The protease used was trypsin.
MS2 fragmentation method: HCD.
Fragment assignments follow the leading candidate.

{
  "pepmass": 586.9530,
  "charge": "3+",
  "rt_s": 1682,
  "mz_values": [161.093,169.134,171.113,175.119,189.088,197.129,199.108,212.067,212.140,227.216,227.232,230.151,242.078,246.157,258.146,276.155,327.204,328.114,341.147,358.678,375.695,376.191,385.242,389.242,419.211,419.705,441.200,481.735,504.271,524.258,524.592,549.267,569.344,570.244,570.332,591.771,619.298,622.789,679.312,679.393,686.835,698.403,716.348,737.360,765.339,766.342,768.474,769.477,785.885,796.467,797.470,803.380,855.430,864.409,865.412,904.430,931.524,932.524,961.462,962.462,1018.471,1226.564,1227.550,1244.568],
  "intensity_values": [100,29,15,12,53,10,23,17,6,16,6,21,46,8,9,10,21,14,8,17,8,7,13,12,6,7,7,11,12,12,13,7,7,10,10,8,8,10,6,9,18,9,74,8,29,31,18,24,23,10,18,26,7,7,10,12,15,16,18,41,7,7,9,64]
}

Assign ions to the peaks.
a(2) 161.09
int PT-CO 171.11
b(2) 189.09
int PT 199.11
int TK-H2O 212.14
int TK 230.15
b(5)^2+ 258.15
y(2) 276.16
int PTK 327.20
int PDD 328.11
int PEN 341.15
y(6)^2+ 358.68
y(3) 389.24
b(8)-H2O^2+ 419.21
b(8)-NH3^2+ 419.71
int PDDL 441.20
y(4) 504.27
y(14)^3+ 524.26
y(14)^3+ isotope 524.59
int PDDLE 570.24
y(5) 619.30
y(11)^2+ 622.79
y(12)^2+ 686.84
y(6) 716.35
y(13)^2+ 737.36
y(14)^2+ 785.89
y(7) 803.38
b(8) 855.43
y(8) 904.43
y(9) 1018.47
y(11)-H2O 1226.56
y(11)-NH3 1227.55
y(11) 1244.57

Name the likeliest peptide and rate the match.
{"TSPTKPENTSPDDLEK": "secure"}
Likely also present: RKPEVSVPVSESSEAR, charge 3, m/z 586.31; its peaks: y(1) 175.12, y(2) 246.16, y(5) 549.27, y(7) 765.34, b(7) 796.47, y(8) 864.41, y(9) 961.46